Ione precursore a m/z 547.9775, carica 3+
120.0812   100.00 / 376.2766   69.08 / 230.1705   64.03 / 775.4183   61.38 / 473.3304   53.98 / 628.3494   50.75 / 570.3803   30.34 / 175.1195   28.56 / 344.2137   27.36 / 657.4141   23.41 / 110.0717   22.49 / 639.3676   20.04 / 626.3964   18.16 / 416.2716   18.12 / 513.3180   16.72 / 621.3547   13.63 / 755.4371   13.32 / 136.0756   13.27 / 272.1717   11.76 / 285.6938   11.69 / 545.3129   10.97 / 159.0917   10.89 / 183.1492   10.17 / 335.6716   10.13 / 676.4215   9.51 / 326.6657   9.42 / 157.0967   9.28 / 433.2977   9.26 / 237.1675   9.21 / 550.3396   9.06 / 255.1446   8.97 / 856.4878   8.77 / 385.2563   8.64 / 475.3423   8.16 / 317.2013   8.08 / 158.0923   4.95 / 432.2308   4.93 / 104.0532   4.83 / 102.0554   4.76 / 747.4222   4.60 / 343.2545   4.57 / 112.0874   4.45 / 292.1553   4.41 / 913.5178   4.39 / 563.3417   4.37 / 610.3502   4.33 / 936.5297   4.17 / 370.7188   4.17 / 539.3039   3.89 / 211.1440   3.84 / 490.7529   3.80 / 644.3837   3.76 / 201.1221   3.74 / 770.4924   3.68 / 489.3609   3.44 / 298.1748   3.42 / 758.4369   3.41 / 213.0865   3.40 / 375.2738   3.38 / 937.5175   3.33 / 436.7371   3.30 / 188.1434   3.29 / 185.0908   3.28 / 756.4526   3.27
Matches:
1) (tmt)-NPPTFTELQLPR [99%]
Elemental formula: C72[13C]4H121N18[15N]O21 | Calculated mass: 1640.9089 Da | Mass error: +1.1 ppm | Explained intensity: 38% | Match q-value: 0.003 | Protein: 2',5'-phosphodiesterase 12 (Pde12, Q3TIU4) | Protein positions: 159-170 | Protein's organism: Mus musculus | Neutral mass: 1640.911 Da
Fragment matches: y1 at 175.1195, y2 at 272.1717, y3 at 385.2563, y4 at 513.3180, y5 at 626.3964, y6 at 755.4371, y7 at 856.4878, b1 at 344.2137, b4 at 639.3676, y1-NH3 at 158.0923, y2-NH3 at 255.1446, b4-H2O at 621.3547, immonium E at 102.0554, immonium R-NH3 at 112.0874, immonium F at 120.0812, cleaved tag at 230.1705

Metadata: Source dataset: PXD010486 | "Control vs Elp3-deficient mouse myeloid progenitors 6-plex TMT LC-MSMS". This sample is of Mus musculus origin. Conditions of this sample: material: bone marrow myeloid progenitor cells (Lineage- Sca1- Kit+); genotypes mixed: control (Elp3 floxed) and Elp3-deficient (Elp3 floxed vav-iCre), 3 each. Digestion of the proteins employed trypsin. Tandem mass spectra were obtained on Q Exactive.